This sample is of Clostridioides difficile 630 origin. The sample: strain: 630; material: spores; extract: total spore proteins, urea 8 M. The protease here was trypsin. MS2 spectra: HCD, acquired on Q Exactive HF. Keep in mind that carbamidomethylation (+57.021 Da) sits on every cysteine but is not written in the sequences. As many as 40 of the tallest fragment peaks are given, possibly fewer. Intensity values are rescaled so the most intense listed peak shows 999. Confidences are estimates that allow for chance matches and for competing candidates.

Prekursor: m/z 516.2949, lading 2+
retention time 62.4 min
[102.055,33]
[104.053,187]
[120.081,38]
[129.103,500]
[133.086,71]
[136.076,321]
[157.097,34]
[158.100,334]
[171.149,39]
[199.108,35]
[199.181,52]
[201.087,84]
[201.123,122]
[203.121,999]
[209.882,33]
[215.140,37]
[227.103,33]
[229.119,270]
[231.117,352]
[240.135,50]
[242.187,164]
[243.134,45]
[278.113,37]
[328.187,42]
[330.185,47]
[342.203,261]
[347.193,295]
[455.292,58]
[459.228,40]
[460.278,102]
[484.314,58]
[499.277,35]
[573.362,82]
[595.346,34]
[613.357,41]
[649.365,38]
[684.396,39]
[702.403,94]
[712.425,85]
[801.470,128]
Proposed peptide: MVVEIIKEA, probability 99%
Mods: none | Chemical formula: C46H82N10O14S | Precursor error: +1.9 ppm | Backbone bonds with an ion: 5 of 8 | Measured neutral mass: 1030.575 Da | Residues whose order the peaks leave open: M1-V2, K7-A9
Assigned peaks: y3 347.193, y4 460.278, y5 573.362, y6 702.403, y7 801.470, b2 231.117, b3 330.185, b4 459.228, y2-H2O 201.087, y6-H2O 684.396, a2 203.121, VE-CO internal 201.123, EI-CO internal 215.140, VE internal 229.119, IK internal 242.187, EI internal 243.134, VVE internal 328.187, VEI internal 342.203, EIIK internal 484.314, immonium E 102.055, immonium M 104.053